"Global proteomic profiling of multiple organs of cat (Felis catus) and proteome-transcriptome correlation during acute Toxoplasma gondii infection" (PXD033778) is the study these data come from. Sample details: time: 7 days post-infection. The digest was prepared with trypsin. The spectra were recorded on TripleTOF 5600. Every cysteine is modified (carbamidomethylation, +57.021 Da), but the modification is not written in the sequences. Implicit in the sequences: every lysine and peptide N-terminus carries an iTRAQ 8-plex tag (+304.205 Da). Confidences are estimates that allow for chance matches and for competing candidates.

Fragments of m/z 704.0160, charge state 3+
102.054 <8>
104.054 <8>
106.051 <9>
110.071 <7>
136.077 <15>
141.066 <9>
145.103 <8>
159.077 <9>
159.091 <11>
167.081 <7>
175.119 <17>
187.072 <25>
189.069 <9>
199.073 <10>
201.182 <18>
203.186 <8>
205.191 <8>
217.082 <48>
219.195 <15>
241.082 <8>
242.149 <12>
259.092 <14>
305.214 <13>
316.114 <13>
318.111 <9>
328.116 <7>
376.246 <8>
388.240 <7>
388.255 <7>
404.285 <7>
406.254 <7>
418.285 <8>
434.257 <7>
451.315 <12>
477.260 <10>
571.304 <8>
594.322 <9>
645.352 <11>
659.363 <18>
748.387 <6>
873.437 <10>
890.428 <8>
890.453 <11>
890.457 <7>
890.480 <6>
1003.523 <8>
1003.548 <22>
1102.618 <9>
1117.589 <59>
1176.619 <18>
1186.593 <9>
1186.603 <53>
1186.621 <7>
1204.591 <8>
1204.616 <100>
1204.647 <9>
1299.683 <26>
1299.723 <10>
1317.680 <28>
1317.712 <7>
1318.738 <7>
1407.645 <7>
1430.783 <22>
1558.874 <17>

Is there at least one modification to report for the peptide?
None to report.

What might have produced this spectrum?
  GDRDAAINSLLQMGEES (99%)

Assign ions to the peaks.
imm E: 102.054
imm M: 104.054
y1: 106.051
DA-CO internal: 159.077
DA internal: 187.072
MG internal: 189.069
y2-H2O: 217.082
EE-H2O internal: 241.082
LQ internal: 242.149
EE internal: 259.092
whole tag: 305.214
GEE internal: 316.114
MGE internal: 318.111
b2: 477.260
b10++: 659.363
b4: 748.387
b6-NH3: 873.437
b6: 890.457
b7: 1003.548
b8: 1117.589
a9: 1176.619
b9-H2O: 1186.621
b9: 1204.616
b10-H2O: 1299.683
b10: 1317.712
b11: 1430.783
b12: 1558.874

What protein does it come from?
Toll interacting protein (TOLLIP, A0ABI7W756), residues 258 to 274.

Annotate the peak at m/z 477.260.
The identity of the m/z 477.260 peak is b2: the first 2 residues (GD), charge 1+.